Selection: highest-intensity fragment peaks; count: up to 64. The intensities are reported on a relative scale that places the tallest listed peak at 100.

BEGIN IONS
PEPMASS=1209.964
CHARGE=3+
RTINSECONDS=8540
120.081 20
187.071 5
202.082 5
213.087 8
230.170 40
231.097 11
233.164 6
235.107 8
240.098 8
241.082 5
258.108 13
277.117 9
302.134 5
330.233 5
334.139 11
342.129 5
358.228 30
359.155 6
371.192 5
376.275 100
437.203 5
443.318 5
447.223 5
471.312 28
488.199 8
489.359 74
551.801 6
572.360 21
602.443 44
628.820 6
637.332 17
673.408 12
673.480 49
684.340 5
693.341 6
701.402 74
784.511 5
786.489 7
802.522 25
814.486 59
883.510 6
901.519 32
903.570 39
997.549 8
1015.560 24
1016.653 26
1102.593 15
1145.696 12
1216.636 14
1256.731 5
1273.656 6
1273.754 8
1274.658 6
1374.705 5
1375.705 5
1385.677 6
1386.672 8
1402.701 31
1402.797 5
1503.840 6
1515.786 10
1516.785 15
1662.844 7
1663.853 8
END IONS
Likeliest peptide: (tmt)-QITELSNSNGELFADFETEQELTEALLK(tmt) (prob. 99%)
Matched intensity: 94%; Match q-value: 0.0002; Protein match: Laminin subunit gamma-1 (LanB2, P15215); Taxon: Drosophila melanogaster; Measured neutral mass: 3626.870 Da; Residues the ladder does not order: A14-E17
Peaks accounted for: 376.275 y(1); 489.359 y(2); 602.443 y(3); 673.480 y(4); 802.522 y(5); 903.570 y(6); 1016.653 y(7); 1145.696 y(8); 1273.754 y(9); 1402.797 y(10); 1503.840 y(11); 358.228 b(1); 471.312 b(2); 572.360 b(3); 701.402 b(4); 814.486 b(5); 901.519 b(6); 1015.560 b(7); 1102.593 b(8); 1216.636 b(9); 1273.656 b(10); 1402.701 b(11); 1515.786 b(12); 1662.844 b(13); 784.511 y(5)-H2O; 1256.731 y(9)-NH3; 883.510 b(6)-H2O; 997.549 b(7)-H2O; 1385.677 b(11)-NH3; 330.233 a(1); 443.318 a(2); 673.408 a(4); 786.489 a(5); 1374.705 a(11); 187.071 internal GE; 202.082 internal SN; 213.087 internal TE-H2O; 231.097 internal TE; 240.098 internal EQ-H2O; 258.108 internal EQ; 277.117 internal FE; 302.134 internal TEA; 334.139 internal FAD; 359.155 internal TEQ; 371.192 internal QEL; 447.223 internal GELF; 488.199 internal ETEQ; 120.081 immonium F; 230.170 intact tag; 1274.658 b(10) M+1; 1375.705 a(11) M+1; 1386.672 b(11)-NH3 M+1; 1516.785 b(12) M+1; 1663.853 b(13) M+1

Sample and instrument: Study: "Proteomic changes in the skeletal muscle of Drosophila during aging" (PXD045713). The material is from Drosophila melanogaster. Sample conditions: run type: fraction series; strain: w1118; material: thorax (skeletal muscle), male; mixed conditions: age 1 week and 8 weeks; fraction: 12. The proteins underwent trypsin digestion. The instrument was Orbitrap Fusion, and the fragmentation method was HCD.